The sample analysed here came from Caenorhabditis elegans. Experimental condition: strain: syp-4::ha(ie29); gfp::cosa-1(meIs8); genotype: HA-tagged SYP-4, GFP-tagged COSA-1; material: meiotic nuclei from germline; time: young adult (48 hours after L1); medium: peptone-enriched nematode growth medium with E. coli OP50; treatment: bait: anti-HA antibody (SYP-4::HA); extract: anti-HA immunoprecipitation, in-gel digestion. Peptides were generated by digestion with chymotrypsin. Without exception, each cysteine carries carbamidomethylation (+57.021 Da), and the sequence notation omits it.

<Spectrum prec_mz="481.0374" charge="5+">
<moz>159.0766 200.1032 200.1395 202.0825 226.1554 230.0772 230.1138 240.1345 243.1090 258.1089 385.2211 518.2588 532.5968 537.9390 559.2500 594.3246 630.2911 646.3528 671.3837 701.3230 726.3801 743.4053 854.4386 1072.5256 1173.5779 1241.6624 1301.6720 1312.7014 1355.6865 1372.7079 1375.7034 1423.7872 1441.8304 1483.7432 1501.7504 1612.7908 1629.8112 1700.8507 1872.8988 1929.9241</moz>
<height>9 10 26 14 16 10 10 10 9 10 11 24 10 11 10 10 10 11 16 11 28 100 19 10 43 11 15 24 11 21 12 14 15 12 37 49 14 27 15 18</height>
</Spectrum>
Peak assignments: 200.1032 = int. AQ; 200.1395 = int. AK; 202.0825 = int. NS; 226.1554 = int. PK; 230.0772 = int. GGD; 230.1138 = int. QE-CO; 243.1090 = y2-H2O; 258.1089 = int. QE; 385.2211 = b4; 518.2588 = y4; 646.3528 = y5; 701.3230 = b8; 726.3801 = y6-NH3; 743.4053 = y6; 854.4386 = y7-H2O; 1072.5256 = y9; 1173.5779 = y10; 1301.6720 = y11; 1355.6865 = y12-NH3; 1372.7079 = y12; 1483.7432 = y13-H2O; 1501.7504 = y13; 1612.7908 = y14-NH3; 1629.8112 = y14; 1700.8507 = y15; 1872.8988 = y17; 1929.9241 = y18
Sequences that fit:
* AAKNSGGDAQEAKTAEEPKKEQN - 0.99
PTMs: none
Calculated mass: 2400.1517 Da
Matched intensity: 78%
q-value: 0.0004
From protein: Heat shock protein hsp-6 (hsp-6, P11141)
Protein positions: 635-657
Organism: Caenorhabditis elegans
Specificity: one end was not made by the enzyme